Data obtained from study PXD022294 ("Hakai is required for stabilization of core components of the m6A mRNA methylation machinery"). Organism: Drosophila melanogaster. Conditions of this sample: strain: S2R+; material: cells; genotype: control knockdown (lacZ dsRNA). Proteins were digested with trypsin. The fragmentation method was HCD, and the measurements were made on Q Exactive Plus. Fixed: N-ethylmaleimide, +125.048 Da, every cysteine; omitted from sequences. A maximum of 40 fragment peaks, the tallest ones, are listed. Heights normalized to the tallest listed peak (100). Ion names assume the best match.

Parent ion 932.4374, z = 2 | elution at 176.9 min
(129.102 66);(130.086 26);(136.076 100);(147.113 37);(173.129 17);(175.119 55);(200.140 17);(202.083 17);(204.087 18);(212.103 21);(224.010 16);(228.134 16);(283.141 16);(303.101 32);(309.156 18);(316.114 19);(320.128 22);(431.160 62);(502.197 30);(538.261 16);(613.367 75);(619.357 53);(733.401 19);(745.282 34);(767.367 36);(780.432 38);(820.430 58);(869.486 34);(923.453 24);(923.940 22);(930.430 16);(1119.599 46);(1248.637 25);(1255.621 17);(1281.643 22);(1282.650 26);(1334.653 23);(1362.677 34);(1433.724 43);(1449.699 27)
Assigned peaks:
136.076 → imm Y
175.119 → y1+
202.083 → int SN
212.103 → int NP
303.101 → b2+
431.160 → b3+
502.197 → b4+
619.357 → y5+
733.401 → y6+
745.282 → b6+
820.430 → y7+
1119.599 → y9+
1248.637 → y10+
1362.677 → y11+
1433.724 → y12+
Shortlist:
- (+26)-M(ox)EQANEWLSNPYALR 0.85
Modifications: an acetaldehyde adduct on the N-terminus and oxidation on M1
Cleavages seen: 9 of 14
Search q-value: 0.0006
Protein match: Vinculin (Vinc, O46037)
Location: 276-290
Observed mass: 1862.860 Da
Order not fixed by the main ion series: M1-E2, W7-L8, P11-L14